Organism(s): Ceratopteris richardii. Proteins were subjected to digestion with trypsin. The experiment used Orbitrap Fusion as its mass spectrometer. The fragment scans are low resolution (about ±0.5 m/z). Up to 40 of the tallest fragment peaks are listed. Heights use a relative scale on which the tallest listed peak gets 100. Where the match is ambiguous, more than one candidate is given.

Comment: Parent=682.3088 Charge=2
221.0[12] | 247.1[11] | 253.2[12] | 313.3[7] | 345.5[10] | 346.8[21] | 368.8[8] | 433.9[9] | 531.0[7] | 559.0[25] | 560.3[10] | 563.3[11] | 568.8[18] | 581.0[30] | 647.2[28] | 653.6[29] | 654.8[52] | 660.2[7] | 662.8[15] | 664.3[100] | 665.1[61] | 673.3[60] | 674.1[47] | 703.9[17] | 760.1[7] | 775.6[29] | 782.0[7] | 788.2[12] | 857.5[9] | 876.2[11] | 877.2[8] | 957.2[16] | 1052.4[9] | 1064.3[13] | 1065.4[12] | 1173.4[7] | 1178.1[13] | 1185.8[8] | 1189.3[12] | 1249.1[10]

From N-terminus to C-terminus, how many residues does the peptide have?
A total of 14 residues.

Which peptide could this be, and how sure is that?
* NAGGSTTDTPDTAR (99%)

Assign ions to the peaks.
y3 346.8, b5-H2O 368.8, y5 559.0, y6 660.2, prec-H2O^2 673.3, b8 703.9, b9-NH3 788.2, y8 876.2, y10 1064.3, y12 1178.1, b13 1189.3, y13 1249.1

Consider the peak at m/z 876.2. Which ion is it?
The ion y8 gives the peak at m/z 876.2; it corresponds to the last 8 residues (TDTPDTAR), charge 1+.

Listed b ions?
b8 and b13.

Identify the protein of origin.
UDP-N-acetylglucosamine pyrophosphorylase (KP509_39G057300, A0A8T2Q1J6), residues 406 to 419.